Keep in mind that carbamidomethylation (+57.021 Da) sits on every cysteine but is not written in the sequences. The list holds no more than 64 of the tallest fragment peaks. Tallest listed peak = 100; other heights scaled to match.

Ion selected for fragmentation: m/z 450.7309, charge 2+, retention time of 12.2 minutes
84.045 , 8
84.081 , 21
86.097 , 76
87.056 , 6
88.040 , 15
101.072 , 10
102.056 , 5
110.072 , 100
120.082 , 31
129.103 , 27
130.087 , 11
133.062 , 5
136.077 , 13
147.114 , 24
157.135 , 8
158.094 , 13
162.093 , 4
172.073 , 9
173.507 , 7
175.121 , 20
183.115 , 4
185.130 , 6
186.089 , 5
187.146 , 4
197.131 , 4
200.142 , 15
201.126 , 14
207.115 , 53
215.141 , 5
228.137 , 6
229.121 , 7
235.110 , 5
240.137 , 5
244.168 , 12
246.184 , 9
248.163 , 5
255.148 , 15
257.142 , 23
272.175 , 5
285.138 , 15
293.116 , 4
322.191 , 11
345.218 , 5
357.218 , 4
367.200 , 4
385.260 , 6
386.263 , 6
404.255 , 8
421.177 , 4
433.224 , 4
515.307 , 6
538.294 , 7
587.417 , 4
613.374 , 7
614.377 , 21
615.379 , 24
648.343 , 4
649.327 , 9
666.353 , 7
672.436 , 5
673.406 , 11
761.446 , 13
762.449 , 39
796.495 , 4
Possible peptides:
* SFQYEVK [very strong]
Molecular formula: C42H61N9O13; Cleavages seen: 4 of 6; Organism: Saccharomyces cerevisiae; Measured neutral mass: 899.447 Da; Order not fixed by the main ion series: S1-F2, Y4-E5
Fragment assignments: y(1) at 147.114; y(2) at 246.184; y(4) at 538.294; y(5) at 666.353; b(2) at 235.110; y(1)-H2O at 129.103; y(1)-NH3 at 130.087; y(3)-H2O at 357.218; y(5)-H2O at 648.343; y(5)-NH3 at 649.327; a(2) at 207.115; internal QYE at 421.177; imm E-H2O at 84.045; imm K-NH3 at 84.081; imm Q at 101.072; imm E at 102.056; imm F at 120.082; imm Y at 136.077

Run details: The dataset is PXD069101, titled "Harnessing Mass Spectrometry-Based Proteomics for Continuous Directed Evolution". The sample derives from Saccharomyces cerevisiae. Conditions of this sample: method: nano C18 LC, Orbitrap Fusion DDA, label-free. Proteins were subjected to digestion with trypsin. The spectra were recorded with HCD fragmentation.